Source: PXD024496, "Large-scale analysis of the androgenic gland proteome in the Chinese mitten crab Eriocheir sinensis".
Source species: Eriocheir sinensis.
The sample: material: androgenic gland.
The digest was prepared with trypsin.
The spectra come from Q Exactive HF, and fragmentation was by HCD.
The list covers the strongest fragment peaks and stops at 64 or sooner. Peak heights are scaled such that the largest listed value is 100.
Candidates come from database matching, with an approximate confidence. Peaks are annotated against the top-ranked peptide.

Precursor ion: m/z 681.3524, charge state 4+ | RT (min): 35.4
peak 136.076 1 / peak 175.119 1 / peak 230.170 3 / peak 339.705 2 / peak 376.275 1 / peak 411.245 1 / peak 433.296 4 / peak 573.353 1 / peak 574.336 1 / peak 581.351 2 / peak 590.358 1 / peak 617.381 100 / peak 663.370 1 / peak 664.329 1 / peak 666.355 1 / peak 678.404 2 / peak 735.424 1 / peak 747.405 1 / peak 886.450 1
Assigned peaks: y1 at 175.119, y3 at 411.245, y5 at 581.351, y6 at 678.404, y6++ at 339.705, y7 at 735.424, b3 at 664.329, b8++ at 747.405, b10++ at 886.450, imm(Y) at 136.076, tag ion at 230.170
ID: [TMT6plex]-TM[Oxidation]WITK[TMT6plex]EEYDESGPGIVHR
Confidence in the match: 0.90
Modified residues: a TMT 6/10/11-plex tag on the N-terminus, oxidation on M2 and a TMT 6/10/11-plex tag on K6
Chemical formula: C115[13C]8H190N28[15N]2O37S
Theoretical neutral mass: 2721.3838 Da
Mass error: -1.2 ppm
Matched intensity: 13%
Bond coverage: 8 of 18
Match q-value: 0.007
Measured neutral mass: 2721.380 Da
Order not fixed by the main ion series: T1-W3, I4-E8, Y9-D10, E11-S12, G15-I16, V17-H18